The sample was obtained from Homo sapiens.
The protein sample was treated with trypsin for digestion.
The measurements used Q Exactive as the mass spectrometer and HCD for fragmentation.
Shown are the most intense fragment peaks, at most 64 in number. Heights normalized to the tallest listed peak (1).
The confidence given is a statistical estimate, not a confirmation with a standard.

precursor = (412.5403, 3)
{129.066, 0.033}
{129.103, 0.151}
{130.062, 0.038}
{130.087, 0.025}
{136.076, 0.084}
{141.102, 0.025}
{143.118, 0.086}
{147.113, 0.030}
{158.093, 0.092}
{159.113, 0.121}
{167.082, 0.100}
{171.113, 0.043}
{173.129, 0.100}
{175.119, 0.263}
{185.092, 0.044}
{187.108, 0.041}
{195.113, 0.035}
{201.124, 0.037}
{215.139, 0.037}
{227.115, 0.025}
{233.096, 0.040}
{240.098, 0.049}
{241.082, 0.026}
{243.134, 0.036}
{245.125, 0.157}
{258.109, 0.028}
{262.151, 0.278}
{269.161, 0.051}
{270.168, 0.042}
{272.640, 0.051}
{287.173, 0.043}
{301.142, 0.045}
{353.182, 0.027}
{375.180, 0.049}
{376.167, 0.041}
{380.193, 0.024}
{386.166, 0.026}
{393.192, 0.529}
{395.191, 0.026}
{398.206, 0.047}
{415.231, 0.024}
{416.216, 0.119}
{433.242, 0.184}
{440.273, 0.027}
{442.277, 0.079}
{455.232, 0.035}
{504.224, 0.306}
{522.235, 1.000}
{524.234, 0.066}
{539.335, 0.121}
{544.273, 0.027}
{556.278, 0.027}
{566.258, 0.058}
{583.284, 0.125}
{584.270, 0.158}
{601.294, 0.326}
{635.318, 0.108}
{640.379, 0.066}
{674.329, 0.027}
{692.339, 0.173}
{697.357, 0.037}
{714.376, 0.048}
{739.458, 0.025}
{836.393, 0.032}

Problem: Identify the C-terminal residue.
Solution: That is arginine (R).

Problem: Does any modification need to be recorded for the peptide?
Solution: No, there is none to report.

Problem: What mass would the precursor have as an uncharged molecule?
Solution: Result 1234.599 Da; calc: (m/z − 1.00728) × 3.

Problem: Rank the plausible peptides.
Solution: KSAEQGLEMSR
Confidence in the match: confident, 99%

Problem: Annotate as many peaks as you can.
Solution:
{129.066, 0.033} unassigned
{129.103, 0.151} unassigned
{130.062, 0.038} unassigned
{130.087, 0.025} unassigned
{136.076, 0.084} unassigned
{141.102, 0.025} unassigned
{143.118, 0.086} int. GL-CO
{147.113, 0.030} unassigned
{158.093, 0.092} y1-NH3
{159.113, 0.121} unassigned
{167.082, 0.100} unassigned
{171.113, 0.043} int. GL
{173.129, 0.100} unassigned
{175.119, 0.263} y1
{185.092, 0.044} unassigned
{187.108, 0.041} unassigned
{195.113, 0.035} unassigned
{201.124, 0.037} unassigned
{215.139, 0.037} int. LE-CO
{227.115, 0.025} unassigned
{233.096, 0.040} unassigned
{240.098, 0.049} int. EQ-H2O
{241.082, 0.026} unassigned
{243.134, 0.036} int. LE
{245.125, 0.157} y2-NH3
{258.109, 0.028} int. EQ
{262.151, 0.278} y2
{269.161, 0.051} b3-H2O
{270.168, 0.042} unassigned
{272.640, 0.051} b5^2
{287.173, 0.043} b3
{301.142, 0.045} unassigned
{353.182, 0.027} unassigned
{375.180, 0.049} y3-H2O
{376.167, 0.041} y3-NH3
{380.193, 0.024} unassigned
{386.166, 0.026} int. AEQG
{393.192, 0.529} y3
{395.191, 0.026} unassigned
{398.206, 0.047} b4-H2O
{415.231, 0.024} unassigned
{416.216, 0.119} b4
{433.242, 0.184} unassigned
{440.273, 0.027} unassigned
{442.277, 0.079} unassigned
{455.232, 0.035} unassigned
{504.224, 0.306} y4-H2O
{522.235, 1.000} y4
{524.234, 0.066} unassigned
{539.335, 0.121} unassigned
{544.273, 0.027} b5
{556.278, 0.027} unassigned
{566.258, 0.058} unassigned
{583.284, 0.125} b6-H2O
{584.270, 0.158} b6-NH3
{601.294, 0.326} b6
{635.318, 0.108} y5
{640.379, 0.066} unassigned
{674.329, 0.027} y6-H2O
{692.339, 0.173} y6
{697.357, 0.037} b7-NH3
{714.376, 0.048} b7
{739.458, 0.025} unassigned
{836.393, 0.032} unassigned

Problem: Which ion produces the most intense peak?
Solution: At m/z 522.235 the ion is y4, which denotes the last 4 residues (EMSR), charge 1+.

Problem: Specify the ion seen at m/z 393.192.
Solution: What appears at m/z 393.192 is y3, namely the last 3 residues (MSR), charge 1+.

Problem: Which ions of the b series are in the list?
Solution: b3, b4, b5, b6 and b7.